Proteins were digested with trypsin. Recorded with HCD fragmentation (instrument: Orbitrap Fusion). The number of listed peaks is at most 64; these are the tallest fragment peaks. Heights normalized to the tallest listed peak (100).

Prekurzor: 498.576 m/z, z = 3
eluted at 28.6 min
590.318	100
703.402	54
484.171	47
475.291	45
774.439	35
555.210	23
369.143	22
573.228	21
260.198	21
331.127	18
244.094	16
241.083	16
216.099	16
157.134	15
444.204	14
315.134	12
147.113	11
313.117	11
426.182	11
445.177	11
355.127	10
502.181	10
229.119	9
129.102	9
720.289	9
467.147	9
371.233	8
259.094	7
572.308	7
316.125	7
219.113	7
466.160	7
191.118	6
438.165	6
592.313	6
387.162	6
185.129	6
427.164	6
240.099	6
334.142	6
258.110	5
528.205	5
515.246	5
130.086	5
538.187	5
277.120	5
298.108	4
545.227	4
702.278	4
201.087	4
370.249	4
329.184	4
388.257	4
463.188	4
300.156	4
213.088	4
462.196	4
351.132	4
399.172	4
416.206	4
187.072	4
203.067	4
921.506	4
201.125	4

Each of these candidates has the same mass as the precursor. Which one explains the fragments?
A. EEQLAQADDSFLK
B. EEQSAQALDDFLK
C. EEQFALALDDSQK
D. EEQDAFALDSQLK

D, i.e. EEQDAFALDSQLK. Count of matched b and y ions: 3 for A, 4 for B, 2 for C and 11 for D.

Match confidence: 0.99
Interpreted peaks: {"129.10": "y1-H2O", "130.09": "y1-NH3", "147.11": "y1", "157.13": "internal-AL-CO", "185.13": "internal-AL", "187.07": "internal-DA", "191.12": "internal-AF-CO", "201.13": "internal-LD-CO", "203.07": "internal-DS", "216.10": "internal-SQ", "219.11": "internal-AF", "229.12": "internal-LD", "240.10": "internal-EQ-H2O", "241.08": "b2-H2O", "244.09": "internal-QD", "258.11": "internal-EQ", "259.09": "b2", "260.20": "y2", "300.16": "internal-ALD", "313.12": "internal-DSQ-H2O", "315.13": "internal-QDA", "329.18": "internal-SQL", "331.13": "internal-DSQ", "334.14": "internal-DAF", "369.14": "b3-H2O", "370.25": "y3-H2O", "371.23": "y3-NH3", "388.26": "y3", "475.29": "y4", "484.17": "b4-H2O", "502.18": "b4", "555.21": "b5-H2O", "572.31": "y5-H2O", "590.32": "y5", "702.28": "b6-H2O", "703.40": "y6", "720.29": "b6", "774.44": "y7", "921.51": "y8"}